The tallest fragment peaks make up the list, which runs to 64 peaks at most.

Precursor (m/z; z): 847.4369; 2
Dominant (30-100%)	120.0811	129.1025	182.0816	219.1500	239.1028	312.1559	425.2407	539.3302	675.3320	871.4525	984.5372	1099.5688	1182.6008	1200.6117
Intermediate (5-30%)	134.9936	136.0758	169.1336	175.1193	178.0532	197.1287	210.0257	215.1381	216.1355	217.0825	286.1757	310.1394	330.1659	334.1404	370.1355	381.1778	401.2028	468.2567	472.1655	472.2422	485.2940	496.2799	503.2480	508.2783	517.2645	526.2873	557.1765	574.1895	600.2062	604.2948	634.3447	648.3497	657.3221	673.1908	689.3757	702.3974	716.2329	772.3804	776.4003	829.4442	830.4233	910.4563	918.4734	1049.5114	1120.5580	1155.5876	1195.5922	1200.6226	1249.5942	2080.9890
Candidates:
  SASKETAPVIDTLAAGY (0.99)
Modified residues: none; Calculated monoisotopic mass: 1692.8570 Da; Error: +1.3 ppm; Matched intensity: 59%; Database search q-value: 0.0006; Precursor neutral mass: 1692.859 Da; Peptide ends: one end was not made by the enzyme
Interpreted peaks: 182.0816 -> y1 | 239.1028 -> y2 | 310.1394 -> y3 | 381.1778 -> y4 | 503.2480 -> b5 | 604.2948 -> b6 | 675.3320 -> b7 | 772.3804 -> b8 | 871.4525 -> b9 | 984.5372 -> b10 | 1099.5688 -> b11 | 1200.6117 -> b12 | 657.3221 -> b7-H2O | 1182.6008 -> b12-H2O | 648.3497 -> b13-H2O²⁺ | 169.1336 -> int PV-CO | 197.1287 -> int PV | 215.1381 -> int TL | 216.1355 -> int SK | 217.0825 -> int DT | 286.1757 -> int TLA | 312.1559 -> int IDT-H2O | 330.1659 -> int IDT | 401.2028 -> int DTLA | 425.2407 -> int PVID | 526.2873 -> int PVIDT | 136.0758 -> immonium Y

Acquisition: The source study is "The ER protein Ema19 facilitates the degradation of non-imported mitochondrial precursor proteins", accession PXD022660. The study's record names Chlamydomonas reinhardtii and Saccharomyces cerevisiae. Sample details: material: cell lysate; medium: full medium with 2% glucose; extract: GFP-Trap co-immunoprecipitation, on-bead tryptic digest. Proteolysis was carried out with trypsin. Note that the instrument was Q Exactive HF. Peaks come from MaxQuant's processed lists, in which most multiply charged fragments are given as 1+.